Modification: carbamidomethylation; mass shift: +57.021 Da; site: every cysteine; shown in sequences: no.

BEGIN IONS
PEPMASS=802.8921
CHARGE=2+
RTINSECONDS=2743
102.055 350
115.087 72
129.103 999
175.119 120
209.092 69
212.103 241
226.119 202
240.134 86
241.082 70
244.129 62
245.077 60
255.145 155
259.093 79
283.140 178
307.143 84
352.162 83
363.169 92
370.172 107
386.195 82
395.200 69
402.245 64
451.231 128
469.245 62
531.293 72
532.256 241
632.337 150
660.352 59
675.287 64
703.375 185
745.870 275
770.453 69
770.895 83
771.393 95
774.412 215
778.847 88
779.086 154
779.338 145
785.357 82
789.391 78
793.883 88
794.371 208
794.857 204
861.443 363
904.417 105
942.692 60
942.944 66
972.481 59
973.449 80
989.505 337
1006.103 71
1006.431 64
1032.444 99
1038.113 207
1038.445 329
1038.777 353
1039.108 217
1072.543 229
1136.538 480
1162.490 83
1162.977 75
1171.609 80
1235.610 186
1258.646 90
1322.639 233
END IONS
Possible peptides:
- GGPASVM[Oxidation]QSAATENLR 0.99
PTMs: oxidation on M7; Elemental formula: C64H109N21O25S; Calculated mass: 1603.7624 Da; Error: +4.5 ppm; Matched intensity: 53%; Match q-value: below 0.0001; Observed mass: 1603.770 Da; Order not shown by the fragments: N14-L15
Fragment annotation: y10 at 1136.538; y8 at 861.443; imm. E at 102.055; y9 at 989.505; y14^2+ at 745.870; b3 at 212.103; y12 at 1322.639; y10-CH4SO at 1072.543; y7 at 774.412; parent-NH3^2+ at 794.371; GPA internal at 226.119; y11 at 1235.610; y6 at 703.375; b4 at 283.140; a4 at 255.145; y5 at 632.337; b6-H2O at 451.231; y1 at 175.119; b5 at 370.172; parent-CH4SO^2+ iso1 at 771.393; y12-CH4SO at 1258.646; parent-H2O^2+ at 793.883; b5-H2O at 352.162; parent-CH4SO^2+ at 770.895; y11-CH4SO at 1171.609; b11 at 973.449; y4 at 531.293; y3 at 402.245; b6 at 469.245; AAT internal at 244.129; y9-NH3 at 972.481

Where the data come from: Experimental condition: material: tempeh; extract: SDS lysate, S-Trap tryptic peptides. Enzyme used for proteolysis: trypsin. The mass spectrometer used was Orbitrap Exploris 480, with HCD as the fragmentation method.